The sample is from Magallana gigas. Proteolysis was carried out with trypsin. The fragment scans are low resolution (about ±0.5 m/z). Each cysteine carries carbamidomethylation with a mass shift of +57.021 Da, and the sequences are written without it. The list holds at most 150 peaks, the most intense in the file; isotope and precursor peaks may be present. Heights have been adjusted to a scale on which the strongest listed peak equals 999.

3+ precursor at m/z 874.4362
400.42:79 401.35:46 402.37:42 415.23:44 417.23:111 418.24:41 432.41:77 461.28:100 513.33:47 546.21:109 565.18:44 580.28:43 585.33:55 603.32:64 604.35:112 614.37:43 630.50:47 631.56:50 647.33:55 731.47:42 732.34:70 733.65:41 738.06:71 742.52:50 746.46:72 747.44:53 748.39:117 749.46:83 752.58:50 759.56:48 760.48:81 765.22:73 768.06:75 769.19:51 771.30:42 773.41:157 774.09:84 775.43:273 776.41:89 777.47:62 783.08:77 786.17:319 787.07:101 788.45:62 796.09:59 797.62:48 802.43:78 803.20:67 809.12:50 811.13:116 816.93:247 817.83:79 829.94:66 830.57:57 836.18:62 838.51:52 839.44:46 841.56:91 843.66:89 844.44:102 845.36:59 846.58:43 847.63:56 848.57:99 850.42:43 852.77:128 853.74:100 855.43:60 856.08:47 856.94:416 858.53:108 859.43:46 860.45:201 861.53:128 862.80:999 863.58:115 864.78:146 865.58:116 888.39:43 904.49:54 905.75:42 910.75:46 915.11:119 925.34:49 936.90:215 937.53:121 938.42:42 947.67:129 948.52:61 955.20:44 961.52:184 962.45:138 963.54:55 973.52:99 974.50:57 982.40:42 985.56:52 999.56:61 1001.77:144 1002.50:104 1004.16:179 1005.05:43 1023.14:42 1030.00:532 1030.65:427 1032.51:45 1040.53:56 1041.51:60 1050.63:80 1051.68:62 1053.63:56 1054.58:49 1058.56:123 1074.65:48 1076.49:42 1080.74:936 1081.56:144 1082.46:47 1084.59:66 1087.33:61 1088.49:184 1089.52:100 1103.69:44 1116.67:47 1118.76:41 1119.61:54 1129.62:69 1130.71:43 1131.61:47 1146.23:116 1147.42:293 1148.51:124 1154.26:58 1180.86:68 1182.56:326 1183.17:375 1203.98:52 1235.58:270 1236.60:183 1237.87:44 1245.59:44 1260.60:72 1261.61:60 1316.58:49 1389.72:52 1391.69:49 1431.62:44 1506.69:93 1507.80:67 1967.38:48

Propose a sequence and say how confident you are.
1) QEGFTGEITIATQENNLPYDRPK (prob. 0.99)

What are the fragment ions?
y19++ at 1080.74, y18++ at 1030.00, y21++ at 1182.56, b11 at 1147.42, y6 at 775.43, y16++ at 936.90, y13++ at 773.41, y17++ at 1001.77, b11 iso1 at 1148.51, b10-H2O at 1058.56, b17-H2O++ at 915.11, b5-NH3 at 546.21, b16-H2O++ at 858.53, y8 at 1002.50, b8-H2O at 844.44, y6 iso1 at 776.41, y3 at 400.42, y12++ at 738.06, b7-NH3 at 732.34, y14++ at 829.94, y20++ at 1154.26, y9 at 1116.67, y10 at 1245.59, y7 at 888.39, b10 at 1076.49

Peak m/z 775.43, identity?
The identity of the m/z 775.43 peak is y6: the last 6 residues (PYDRPK), charge 1+.

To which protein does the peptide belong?
Apoptosis-inducing factor 3 (CGI_10006300, K1QFI3), residues 502 to 524; it is shared, with other genes numbering 4.